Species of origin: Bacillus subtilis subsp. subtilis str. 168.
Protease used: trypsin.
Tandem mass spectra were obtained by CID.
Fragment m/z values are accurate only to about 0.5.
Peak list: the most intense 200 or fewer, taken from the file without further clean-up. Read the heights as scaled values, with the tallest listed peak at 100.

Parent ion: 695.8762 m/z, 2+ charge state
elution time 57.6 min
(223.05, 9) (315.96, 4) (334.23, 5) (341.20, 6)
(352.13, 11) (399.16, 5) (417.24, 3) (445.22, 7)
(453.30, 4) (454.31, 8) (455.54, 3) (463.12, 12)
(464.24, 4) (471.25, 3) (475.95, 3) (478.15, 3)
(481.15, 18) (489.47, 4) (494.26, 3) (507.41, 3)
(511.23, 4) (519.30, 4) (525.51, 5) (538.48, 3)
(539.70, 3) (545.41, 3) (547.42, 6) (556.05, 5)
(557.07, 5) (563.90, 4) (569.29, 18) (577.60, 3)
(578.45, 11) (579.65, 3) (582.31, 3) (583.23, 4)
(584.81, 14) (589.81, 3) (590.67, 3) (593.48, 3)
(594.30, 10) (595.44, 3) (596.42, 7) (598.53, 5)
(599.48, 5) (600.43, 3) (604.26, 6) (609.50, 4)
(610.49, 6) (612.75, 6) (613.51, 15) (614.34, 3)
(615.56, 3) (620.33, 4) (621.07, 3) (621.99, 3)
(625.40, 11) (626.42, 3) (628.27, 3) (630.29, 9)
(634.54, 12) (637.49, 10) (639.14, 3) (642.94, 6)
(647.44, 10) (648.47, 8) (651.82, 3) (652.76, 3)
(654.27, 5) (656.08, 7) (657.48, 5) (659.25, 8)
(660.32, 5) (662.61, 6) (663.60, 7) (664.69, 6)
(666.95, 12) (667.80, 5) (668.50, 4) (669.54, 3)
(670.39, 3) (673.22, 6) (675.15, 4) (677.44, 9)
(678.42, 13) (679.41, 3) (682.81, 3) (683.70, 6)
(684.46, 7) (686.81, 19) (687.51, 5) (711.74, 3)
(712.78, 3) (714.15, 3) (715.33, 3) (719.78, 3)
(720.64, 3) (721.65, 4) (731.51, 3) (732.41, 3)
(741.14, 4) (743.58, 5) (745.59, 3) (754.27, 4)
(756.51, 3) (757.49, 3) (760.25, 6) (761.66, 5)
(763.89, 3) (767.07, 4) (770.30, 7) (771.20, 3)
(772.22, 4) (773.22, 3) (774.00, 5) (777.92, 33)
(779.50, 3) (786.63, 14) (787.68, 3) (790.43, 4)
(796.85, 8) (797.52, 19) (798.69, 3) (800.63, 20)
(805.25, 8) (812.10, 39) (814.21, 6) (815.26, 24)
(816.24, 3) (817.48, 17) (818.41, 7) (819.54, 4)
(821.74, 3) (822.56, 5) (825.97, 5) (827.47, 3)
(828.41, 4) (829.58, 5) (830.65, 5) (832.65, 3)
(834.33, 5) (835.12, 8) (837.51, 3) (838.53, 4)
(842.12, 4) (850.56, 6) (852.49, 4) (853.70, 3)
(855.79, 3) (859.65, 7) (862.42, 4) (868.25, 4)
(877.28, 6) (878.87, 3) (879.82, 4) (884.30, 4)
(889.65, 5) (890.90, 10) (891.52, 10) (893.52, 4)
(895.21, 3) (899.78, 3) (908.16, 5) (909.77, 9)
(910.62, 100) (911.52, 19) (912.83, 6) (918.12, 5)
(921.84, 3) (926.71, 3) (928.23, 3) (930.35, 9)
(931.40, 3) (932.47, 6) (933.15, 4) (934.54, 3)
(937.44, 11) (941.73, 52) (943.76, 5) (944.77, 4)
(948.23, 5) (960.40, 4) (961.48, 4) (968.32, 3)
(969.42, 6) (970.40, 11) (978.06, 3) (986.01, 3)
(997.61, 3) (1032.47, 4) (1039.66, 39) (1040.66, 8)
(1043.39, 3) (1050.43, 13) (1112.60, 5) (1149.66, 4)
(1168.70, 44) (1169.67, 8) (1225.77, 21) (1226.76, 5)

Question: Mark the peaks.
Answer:
| m/z | ion |
|---|---|
| 910.62 | b8 |
| 1168.70 | b10 |
| 1039.66 | b9 |
| 1225.77 | b11 |
| 686.81 | parent-H2O 2+ |
| 797.52 | b7 |
| 911.52 | b8 isotope |
| 481.15 | y4 |
| 569.29 | b5 |
| 613.51 | b11 2+ |
| 1050.43 | y9 |
| 937.44 | y8 |
| 352.13 | y3 |
| 594.30 | y5 |
| 223.05 | y2 |
| 1040.66 | b9 isotope |
| 1169.67 | b10 isotope |
| 684.46 | b6 |
| 1226.76 | b11 isotope |
| 1149.66 | y10 |
| 595.44 | y5 isotope |
| 779.50 | b7-H2O |
| 798.69 | b7 isotope |

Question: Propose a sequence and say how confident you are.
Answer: KIVLDDLIEEGF
ID confidence: 0.99